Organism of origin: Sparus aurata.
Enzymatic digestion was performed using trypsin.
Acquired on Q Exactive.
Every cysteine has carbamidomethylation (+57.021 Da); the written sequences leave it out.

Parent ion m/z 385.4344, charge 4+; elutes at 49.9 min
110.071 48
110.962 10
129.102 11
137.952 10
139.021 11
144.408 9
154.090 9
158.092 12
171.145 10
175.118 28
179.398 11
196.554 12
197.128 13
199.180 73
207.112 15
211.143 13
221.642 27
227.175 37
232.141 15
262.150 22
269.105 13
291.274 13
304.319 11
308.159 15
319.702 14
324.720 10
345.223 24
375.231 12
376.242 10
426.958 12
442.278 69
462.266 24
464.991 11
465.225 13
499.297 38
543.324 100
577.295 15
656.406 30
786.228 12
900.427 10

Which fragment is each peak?
m/z 110.071: imm. H
m/z 158.092: y1-NH3
m/z 175.118: y1
m/z 262.150: y2
m/z 375.231: y3
m/z 462.266: y4
m/z 577.295: y5
m/z 900.427: y7

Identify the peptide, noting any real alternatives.
EQIMHWHDSLSR (almost certain)

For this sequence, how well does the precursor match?
Calculation gives m/z 385.4347, hence an error of -0.7 ppm.

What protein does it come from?
Serpin peptidase inhibitor, clade A (alpha-1 antiproteinase, antitrypsin), member 1 (SERPINA4, A0A671VHN9), residues 316 to 327; the same sequence is also encoded elsewhere (other genes: 1).

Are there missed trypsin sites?
No site was missed.

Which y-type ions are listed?
y1, y2, y3, y4, y5 and y7.